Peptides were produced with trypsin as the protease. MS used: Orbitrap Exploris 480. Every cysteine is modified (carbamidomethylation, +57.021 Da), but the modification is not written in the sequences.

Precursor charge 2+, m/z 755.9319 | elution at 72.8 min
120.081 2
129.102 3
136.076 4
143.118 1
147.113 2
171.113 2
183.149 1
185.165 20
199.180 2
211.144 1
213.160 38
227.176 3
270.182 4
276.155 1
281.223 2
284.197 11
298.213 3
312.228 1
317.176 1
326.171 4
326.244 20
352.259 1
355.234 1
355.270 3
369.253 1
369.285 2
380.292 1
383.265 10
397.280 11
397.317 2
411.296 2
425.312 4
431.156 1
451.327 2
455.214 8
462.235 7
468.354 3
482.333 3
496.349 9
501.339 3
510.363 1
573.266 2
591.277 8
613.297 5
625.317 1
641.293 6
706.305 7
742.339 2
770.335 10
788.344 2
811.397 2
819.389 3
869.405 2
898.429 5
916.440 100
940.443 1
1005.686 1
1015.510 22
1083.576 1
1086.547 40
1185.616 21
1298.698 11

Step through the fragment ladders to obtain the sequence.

The precursor ion at m/z 755.9319 carries charge 2+, so its neutral mass is 1509.849 Da.

y series from the C-terminal end, starting value H2O + H+ (19.018):
y1 147.113: +128.095 = K
y2 276.155: +129.042 = E
y3 462.235: +186.080 = W
y4 591.277: +129.042 = E
y5 706.305: +115.028 = D
y6 819.389: +113.084 = L/I
y7 916.440: +97.051 = P
y8 1015.510: +99.070 = V
y9 1086.547: +71.037 = A
y10 1185.616: +99.069 = V
y11 1298.698: +113.082 = L/I
The gap from the last y ion to the whole peptide (MH+) is 212.16, which corresponds to a gap that could be L/I + V

The b ions, taken from the N-terminus, build up from a proton (1.007):
b2 213.160: +212.153 = a gap that could be L/I + V
b3 326.244: +113.084 = L/I
b4 425.312: +99.068 = V
b5 496.349: +71.037 = A

These steps get as far as [212.153 Da]LVAVPLDEWEK, leaving the gaps open. Mass does not tell L from I, so L stands for either.

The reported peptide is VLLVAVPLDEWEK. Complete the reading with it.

VL accounts for the 212.153 gap (calc. 212.152).
The peptide's calculated mass is 1509.844 Da.

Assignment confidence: confident
Matched peaks:
m/z 129.102: y1-H2O
m/z 143.118: int(VA-CO)
m/z 147.113: y1
m/z 171.113: int(VA)
m/z 183.149: int(PL-CO)
m/z 185.165: a2
m/z 199.180: int(LL-CO)
m/z 211.144: int(PL)
m/z 213.160: b2
m/z 227.176: int(LL)
m/z 270.182: int(VAV)
m/z 276.155: y2
m/z 284.197: int(LVA)
m/z 326.171: int(PLD)
m/z 326.244: b3
m/z 383.265: int(LVAV)
m/z 397.280: int(LLVA)
m/z 397.317: a4
m/z 425.312: b4
m/z 431.156: int(DEW)
m/z 455.214: int(PLDE)
m/z 462.235: y3
m/z 468.354: a5
m/z 496.349: b5
m/z 573.266: y4-H2O
m/z 591.277: y4
m/z 641.293: int(PLDEW)
m/z 706.305: y5
m/z 770.335: int(PLDEWE)
m/z 819.389: y6
m/z 898.429: y7-H2O
m/z 916.440: y7
m/z 1015.510: y8
m/z 1086.547: y9
m/z 1185.616: y10
m/z 1298.698: y11